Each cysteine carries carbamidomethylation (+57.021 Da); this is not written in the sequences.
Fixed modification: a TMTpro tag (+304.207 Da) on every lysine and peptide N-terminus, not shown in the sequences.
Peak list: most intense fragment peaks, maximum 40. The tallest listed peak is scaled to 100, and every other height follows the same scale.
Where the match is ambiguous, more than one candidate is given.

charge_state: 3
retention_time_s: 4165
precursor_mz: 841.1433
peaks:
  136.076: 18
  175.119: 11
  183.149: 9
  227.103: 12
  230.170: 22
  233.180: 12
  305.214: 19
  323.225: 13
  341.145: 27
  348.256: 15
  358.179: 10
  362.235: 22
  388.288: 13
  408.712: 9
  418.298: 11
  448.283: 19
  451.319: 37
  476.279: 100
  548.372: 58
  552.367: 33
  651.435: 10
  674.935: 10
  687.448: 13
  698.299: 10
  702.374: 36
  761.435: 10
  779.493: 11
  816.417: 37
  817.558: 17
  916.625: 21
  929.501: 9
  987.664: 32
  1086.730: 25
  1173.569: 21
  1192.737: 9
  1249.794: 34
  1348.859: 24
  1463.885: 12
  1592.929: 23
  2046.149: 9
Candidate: GNPENIEDVYVAVIRPK (99%)
PTMs: only the fixed ones
Formula: C101[13C]14H187N25[15N]4O33
Calculated monoisotopic mass: 2520.4197 Da
Backbone bonds with an ion: 14 of 16
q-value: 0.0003
Source protein: Krev interaction trapped protein 1 (Krit1, A6K277)
Position in protein: 2-18
Protein's organism: Rattus norvegicus
Precursor neutral mass: 2520.408 Da
Order not fixed by the main ion series: P3-E4, I14-R15
Ions assigned:
136.076	immonium Y
227.103	int. PE
305.214	intact tag
341.145	int. NPE
362.235	b1
448.283	a2
451.319	y1
476.279	b2
548.372	y2
674.935	y9++
687.448	y3-NH3
698.299	int. PENIED
702.374	b4
816.417	b5
817.558	y4
916.625	y5
929.501	b6
987.664	y6
1086.730	y7
1173.569	b8
1249.794	y8
1348.859	y9
1463.885	y10
1592.929	y11
2046.149	y15

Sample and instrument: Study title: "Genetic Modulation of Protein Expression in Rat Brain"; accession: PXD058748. Material from Rattus norvegicus was analysed. Conditions of this sample: material: whole brain. For digestion, trypsin was used. The instrument in this experiment was Orbitrap Fusion; ions were fragmented by HCD.